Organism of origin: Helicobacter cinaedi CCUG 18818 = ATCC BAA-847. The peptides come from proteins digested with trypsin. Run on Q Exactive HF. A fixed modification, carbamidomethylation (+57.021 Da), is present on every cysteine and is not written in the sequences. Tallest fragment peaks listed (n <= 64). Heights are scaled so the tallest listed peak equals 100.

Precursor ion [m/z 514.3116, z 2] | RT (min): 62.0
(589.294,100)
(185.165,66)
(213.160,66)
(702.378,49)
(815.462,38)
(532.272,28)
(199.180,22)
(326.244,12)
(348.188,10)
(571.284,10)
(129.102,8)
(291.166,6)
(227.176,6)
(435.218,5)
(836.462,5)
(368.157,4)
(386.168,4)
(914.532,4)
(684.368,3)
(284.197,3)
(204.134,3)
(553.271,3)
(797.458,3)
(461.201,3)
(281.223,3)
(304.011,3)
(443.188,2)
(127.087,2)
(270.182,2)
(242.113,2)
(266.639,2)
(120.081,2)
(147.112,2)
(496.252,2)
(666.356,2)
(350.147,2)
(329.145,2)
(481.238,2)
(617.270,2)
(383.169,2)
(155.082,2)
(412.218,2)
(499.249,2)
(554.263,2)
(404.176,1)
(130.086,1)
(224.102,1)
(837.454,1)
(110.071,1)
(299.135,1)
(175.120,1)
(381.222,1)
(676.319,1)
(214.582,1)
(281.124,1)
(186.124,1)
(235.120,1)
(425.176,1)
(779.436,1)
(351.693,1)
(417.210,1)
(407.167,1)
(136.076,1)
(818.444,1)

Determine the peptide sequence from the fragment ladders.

A precursor at m/z 514.3116 with charge 2+ means a neutral mass of 1026.609 Da.

y ions, from the C-terminus, starting at water plus a proton (19.018):
y1 147.112: +128.094 = K
y2 204.134: +57.022 = G
y3 291.166: +87.032 = S
y4 348.188: +57.022 = G
y5 435.218: +87.030 = S
y6 532.272: +97.054 = P
y7 589.294: +57.022 = G
y8 702.378: +113.084 = L/I
y9 815.462: +113.084 = L/I
y10 914.532: +99.070 = V
Gap between the last y ion and the whole peptide (MH+): 113.08 = L/I

The b ions, taken from the N-terminus, build up from a proton (1.007):
b2 213.160: +212.153 = a gap, perhaps L/I + V
b3 326.244: +113.084 = L/I

It matches LVIIGPSGSGK, which is 1026.607 Da by calculation. Note that the steps do not separate L from I.

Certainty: near certain, 99%
Assigned peaks: y7 at 589.294, a2 at 185.165, b2 at 213.160, y8 at 702.378, y9 at 815.462, y6 at 532.272, int II-CO at 199.180, b3 at 326.244, y4 at 348.188, y7-H2O at 571.284, y1-H2O at 129.102, y3 at 291.166, int II at 227.176, y5 at 435.218, int PSGSG at 386.168, y10 at 914.532, y8-H2O at 684.368, int IIG at 284.197, y2 at 204.134, y9-H2O at 797.458, int GP-CO at 127.087, int GPS at 242.113, y6^2 at 266.639, y1 at 147.112, int PSGS at 329.145, int GP at 155.082, y1-NH3 at 130.086, int GPS-H2O at 224.102, int GPSG at 299.135, y2-H2O at 186.124, y8^2 at 351.693, y5-H2O at 417.210